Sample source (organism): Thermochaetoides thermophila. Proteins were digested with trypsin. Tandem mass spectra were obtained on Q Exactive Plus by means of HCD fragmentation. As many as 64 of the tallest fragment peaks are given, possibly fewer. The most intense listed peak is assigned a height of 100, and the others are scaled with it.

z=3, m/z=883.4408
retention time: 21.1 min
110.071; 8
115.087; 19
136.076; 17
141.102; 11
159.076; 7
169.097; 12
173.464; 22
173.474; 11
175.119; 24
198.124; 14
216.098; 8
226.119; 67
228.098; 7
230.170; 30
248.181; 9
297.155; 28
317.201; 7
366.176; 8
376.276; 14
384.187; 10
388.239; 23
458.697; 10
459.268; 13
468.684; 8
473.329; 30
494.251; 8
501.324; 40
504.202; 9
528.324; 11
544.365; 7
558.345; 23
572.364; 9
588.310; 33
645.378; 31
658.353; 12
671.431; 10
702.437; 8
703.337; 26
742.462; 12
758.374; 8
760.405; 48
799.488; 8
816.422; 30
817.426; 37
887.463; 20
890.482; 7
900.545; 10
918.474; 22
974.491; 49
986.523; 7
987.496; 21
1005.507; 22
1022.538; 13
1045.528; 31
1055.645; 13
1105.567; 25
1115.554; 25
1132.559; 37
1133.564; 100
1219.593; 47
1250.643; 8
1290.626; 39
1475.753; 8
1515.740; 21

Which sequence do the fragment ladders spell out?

At charge 3+, a precursor m/z of 883.4408 gives a neutral mass of 2647.301 Da.

Reading the y ions from the C-terminus, with water plus a proton (19.018) as the start:
y1 175.119: +156.101 = R
y ion 459.268: +284.149 = possibly Q + R
y ion 588.310: +129.042 = E
y ion 703.337: +115.027 = D
y ion 816.422: +113.085 = L/I
y ion 887.463: +71.041 = A
y ion 974.491: +87.028 = S
y ion 1045.528: +71.037 = A
y ion 1132.559: +87.031 = S
y ion 1219.593: +87.034 = S
y ion 1290.626: +71.033 = A
y ion 1515.740: +225.114 = possibly P + Q
From the final y ion to the whole peptide (MH+): 1132.57 = an unassigned stretch

Beginning at a proton (1.007), read the b ions from the N-terminus:
b1 317.201: +316.194 = S with the terminal +229.16
b2 388.239: +71.038 = A
b3 501.324: +113.085 = L/I
b4 558.345: +57.021 = G
b5 645.378: +87.033 = S
b6 760.405: +115.027 = perhaps D
b7 817.426: +57.021 = G
b8 918.474: +101.048 = T
b9 1005.507: +87.033 = S
b10 1133.564: +128.057 = Q

These steps get as far as [TMT6plex]-SALGS[115.027]GTSQ[225.114]ASSASALDE[284.149]R, leaving the gaps open. Any L could be I.

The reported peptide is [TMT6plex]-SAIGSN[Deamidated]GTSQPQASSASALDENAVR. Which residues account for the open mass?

115.027: N[Deamidated], 115.027 by calculation
225.114: PQ, 225.111 by calculation
284.149: NAV, 284.148 by calculation
Calculated mass 2647.289 Da; observed 2647.301 Da.

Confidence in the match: near certain, 99%
Fragment annotation: GT internal (159.076), y1 (175.119), QP-28 internal (198.124), SQ internal (216.098), QP internal (226.119), intact tag (230.170), PQA internal (297.155), b1 (317.201), PQAS internal (384.187), b2 (388.239), y4 (459.268), a3 (473.329), b3 (501.324), b4 (558.345), y5 (588.310), b5 (645.378), y6 (703.337), y15^2 (758.374), b6 (760.405), y7 (816.422), b7 (817.426), y8 (887.463), a8 (890.482), b8 (918.474), y9 (974.491), b9-18 (987.496), b9 (1005.507), y10 (1045.528), a10 (1105.567), b10-18 (1115.554), y11 (1132.559), b10 (1133.564), y12 (1219.593), y13 (1290.626), y15 (1515.740)